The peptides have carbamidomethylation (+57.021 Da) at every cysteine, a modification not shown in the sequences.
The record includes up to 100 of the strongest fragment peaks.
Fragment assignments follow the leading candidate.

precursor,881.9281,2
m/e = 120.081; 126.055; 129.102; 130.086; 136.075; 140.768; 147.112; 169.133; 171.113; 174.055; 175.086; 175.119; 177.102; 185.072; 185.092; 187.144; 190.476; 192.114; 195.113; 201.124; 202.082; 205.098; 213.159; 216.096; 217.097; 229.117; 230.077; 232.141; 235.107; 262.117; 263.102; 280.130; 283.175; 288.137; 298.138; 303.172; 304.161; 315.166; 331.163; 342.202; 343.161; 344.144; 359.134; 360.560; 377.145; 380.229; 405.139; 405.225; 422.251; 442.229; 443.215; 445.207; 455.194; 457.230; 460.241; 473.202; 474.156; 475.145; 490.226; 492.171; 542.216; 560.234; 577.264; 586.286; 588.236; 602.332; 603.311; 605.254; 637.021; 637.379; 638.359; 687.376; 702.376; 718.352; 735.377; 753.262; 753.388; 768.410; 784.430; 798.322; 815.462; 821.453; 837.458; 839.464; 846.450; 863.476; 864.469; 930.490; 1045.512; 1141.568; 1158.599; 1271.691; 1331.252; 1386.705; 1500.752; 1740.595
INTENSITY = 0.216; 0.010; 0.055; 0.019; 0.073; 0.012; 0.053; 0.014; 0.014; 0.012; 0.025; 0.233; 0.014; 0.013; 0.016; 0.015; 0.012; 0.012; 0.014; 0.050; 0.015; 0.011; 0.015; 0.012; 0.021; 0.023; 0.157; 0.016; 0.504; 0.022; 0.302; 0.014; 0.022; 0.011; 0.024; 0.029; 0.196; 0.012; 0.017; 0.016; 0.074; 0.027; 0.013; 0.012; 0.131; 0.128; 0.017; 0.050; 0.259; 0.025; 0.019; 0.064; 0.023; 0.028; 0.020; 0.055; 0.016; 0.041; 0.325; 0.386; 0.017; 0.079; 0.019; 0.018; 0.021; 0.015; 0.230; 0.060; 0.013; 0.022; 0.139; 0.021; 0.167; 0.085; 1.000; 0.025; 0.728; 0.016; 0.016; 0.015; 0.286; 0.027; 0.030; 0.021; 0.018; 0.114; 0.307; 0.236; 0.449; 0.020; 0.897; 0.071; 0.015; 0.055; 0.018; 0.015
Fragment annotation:
  1158.599 y10
  235.107 a2
  1045.512 y9
  492.171 b4
  490.226 y4
  263.102 b2
  815.462 y7
  930.490 y8
  175.119 y1
  603.311 y5
  120.081 imm(F)
  304.161 y2
  702.376 y6
  230.077 int ND
  377.145 b3
  343.161 int NDI
  1271.691 y11
  605.254 b5
  1386.705 y12
  473.202 y4-17
  201.124 int DI-28
  475.145 b4-17
  457.230 y8-17^2
  344.144 int LDD
  229.117 int DI
  262.117 int FN
  588.236 b5-17
  1141.568 y10-17
  443.215 int DDIV
  577.264 a5
  1500.752 y13
  586.286 y5-17
  474.156 b4-18
  342.202 int DIL
  213.159 int IV
  202.082 int ND-28
  171.113 int LG
  359.134 b3-18
Possible peptides:
  DFNDILDDIVLGEER, 0.99
Formula: C76H119N19O29
Theoretical neutral mass: 1761.8421 Da
Mass error: -0.3 ppm
Protein match: SFRICE_015211 (SFRICE_015211, A0A2H1W4Z3)
Residues: 6-20
Organism: Spodoptera frugiperda
Measured neutral mass: 1761.842 Da
Order not fixed by the main ion series: D1-F2, G12-E13

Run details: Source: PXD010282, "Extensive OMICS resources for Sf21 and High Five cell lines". Species listed for the study: Spodoptera frugiperda and Trichoplusia ni. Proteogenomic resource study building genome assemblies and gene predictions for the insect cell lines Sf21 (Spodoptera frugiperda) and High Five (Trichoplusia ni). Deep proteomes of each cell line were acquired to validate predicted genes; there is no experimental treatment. Conditions of this sample: strain: Sf21; material: cells; extract: tryptic peptides, high pH reversed-phase prefractionated; method: MaxQuant Andromeda peak list, HCD FTMS. Protease used: trypsin. Multiply charged fragments may be listed at their singly charged m/z, since the data were charge-deconvoluted.